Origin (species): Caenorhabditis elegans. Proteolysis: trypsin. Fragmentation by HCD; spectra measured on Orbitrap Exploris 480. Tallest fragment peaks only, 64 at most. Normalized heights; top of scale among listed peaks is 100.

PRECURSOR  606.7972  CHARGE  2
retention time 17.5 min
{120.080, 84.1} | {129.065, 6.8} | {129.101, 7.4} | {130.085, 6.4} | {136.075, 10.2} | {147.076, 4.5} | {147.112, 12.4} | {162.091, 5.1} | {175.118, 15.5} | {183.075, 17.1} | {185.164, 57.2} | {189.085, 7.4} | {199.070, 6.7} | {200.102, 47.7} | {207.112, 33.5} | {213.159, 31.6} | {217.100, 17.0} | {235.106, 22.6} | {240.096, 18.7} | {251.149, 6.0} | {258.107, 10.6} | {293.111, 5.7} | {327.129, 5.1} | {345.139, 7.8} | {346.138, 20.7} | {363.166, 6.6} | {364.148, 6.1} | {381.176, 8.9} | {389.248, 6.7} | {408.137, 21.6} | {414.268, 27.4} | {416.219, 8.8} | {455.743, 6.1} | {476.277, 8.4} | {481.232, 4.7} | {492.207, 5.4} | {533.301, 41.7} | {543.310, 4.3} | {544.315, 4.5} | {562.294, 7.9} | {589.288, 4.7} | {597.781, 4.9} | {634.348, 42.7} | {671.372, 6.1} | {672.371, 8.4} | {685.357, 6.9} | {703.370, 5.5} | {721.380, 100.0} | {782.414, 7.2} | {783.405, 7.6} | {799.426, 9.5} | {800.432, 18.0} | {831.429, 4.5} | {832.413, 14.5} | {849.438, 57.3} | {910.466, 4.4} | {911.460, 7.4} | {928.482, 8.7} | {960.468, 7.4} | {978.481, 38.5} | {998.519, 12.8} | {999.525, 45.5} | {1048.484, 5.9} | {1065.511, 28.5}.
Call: FSEQSTGSTIR - 99%
Mods: none | Monoisotopic mass: 1211.5782 Da | Error: +1.3 ppm | Matched intensity: 56% | Cleavages seen: 9 of 10 | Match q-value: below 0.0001 | Protein: DUF155 domain-containing protein (CELE_ZK1010.2, G5EEZ0) | Organism: Caenorhabditis elegans | Neutral mass: 1211.580 Da
Marked peaks: imm(F) = 120.080, y1 = 175.118, internal ST = 189.085, a2 = 207.112, b2 = 235.106, internal EQ-H2O = 240.096, internal EQ = 258.107, internal SEQ-H2O = 327.129, internal SEQ = 345.139, b3-H2O = 346.138, b3 = 364.148, y3 = 389.248, y8-H2O 2+ = 416.219, y4 = 476.277, y9-NH3 2+ = 481.232, b4 = 492.207, y5 = 533.301, y6 = 634.348, y7-H2O = 703.370, y7 = 721.380, y8-H2O = 831.429, y8-NH3 = 832.413, y8 = 849.438, y9-H2O = 960.468, y9 = 978.481, y10-NH3 = 1048.484, y10 = 1065.511